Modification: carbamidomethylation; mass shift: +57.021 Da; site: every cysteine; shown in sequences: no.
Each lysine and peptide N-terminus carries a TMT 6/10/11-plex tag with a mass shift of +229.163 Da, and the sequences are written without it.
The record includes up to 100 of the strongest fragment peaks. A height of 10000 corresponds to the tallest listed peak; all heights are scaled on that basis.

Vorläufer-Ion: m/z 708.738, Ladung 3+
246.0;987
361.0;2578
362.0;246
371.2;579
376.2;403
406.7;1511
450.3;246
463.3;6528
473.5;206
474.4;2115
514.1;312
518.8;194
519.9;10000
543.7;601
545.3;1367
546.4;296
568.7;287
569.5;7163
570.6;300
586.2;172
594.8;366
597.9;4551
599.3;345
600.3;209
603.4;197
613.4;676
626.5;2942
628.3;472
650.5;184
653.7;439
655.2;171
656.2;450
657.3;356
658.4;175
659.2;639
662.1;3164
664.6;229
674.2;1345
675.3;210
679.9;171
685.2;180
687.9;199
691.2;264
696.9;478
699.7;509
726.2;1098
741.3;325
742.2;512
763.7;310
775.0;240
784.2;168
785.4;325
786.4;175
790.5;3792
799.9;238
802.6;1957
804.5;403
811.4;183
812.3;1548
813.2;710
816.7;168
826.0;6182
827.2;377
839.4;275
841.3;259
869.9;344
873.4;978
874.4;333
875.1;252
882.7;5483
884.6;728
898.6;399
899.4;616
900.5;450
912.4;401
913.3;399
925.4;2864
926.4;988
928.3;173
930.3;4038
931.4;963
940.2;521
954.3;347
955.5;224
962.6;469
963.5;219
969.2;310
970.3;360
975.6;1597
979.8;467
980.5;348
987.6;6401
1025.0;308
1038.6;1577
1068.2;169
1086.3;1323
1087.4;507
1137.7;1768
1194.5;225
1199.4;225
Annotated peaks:
y2 246.0
y3 361.0
y4 474.4
y5 545.3
y6 674.2
y7 802.6
y8 873.4
y9 930.3
y10 987.6
y11 1086.3
y11++ 543.7
y12 1199.4
b5 628.3
b6 741.3
b7 812.3
b7++ 406.7
b8 925.4
b8++ 463.3
b9 1038.6
b9++ 519.9
b10 1137.7
b10++ 569.5
b11++ 597.9
b12++ 626.5
b13++ 662.1
b14++ 726.2
b15++ 790.5
b16++ 826.0
b17++ 882.7
b19++ 975.6
y6-H2O 656.2
y9-H2O 912.4
y3 isotope 362.0
y5 isotope 546.4
y6 isotope 675.3
b7 isotope 813.2
y8 isotope 874.4
b8 isotope 926.4
y9 isotope 931.4
y11 isotope 1087.4
Matches:
  GGGNLLAIIVGGAQEALDAR [0.99]
Mods: only the fixed ones; Molecular formula: C89[13C]4H159N26[15N]O29; Intensity explained: 82%; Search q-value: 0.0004; Protein match: 2-acylglycerol O-acyltransferase 2 (Mogat2, Q80W94); Position in protein: 176-195; Protein's organism: Mus musculus; Precursor neutral mass: 2123.192 Da; Stretches of unproven order: G1-L5

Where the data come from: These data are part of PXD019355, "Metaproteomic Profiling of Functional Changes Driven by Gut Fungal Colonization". Sample: Mus musculus. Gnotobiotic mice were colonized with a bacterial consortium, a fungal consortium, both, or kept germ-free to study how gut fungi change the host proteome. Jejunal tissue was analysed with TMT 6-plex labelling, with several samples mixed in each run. The sample: material: jejunal tissue. The digest was prepared with trypsin. Tandem mass spectra were obtained on Orbitrap Fusion Lumos by means of CID fragmentation. Low-resolution MS/MS; allow 0.5 m/z on fragment masses.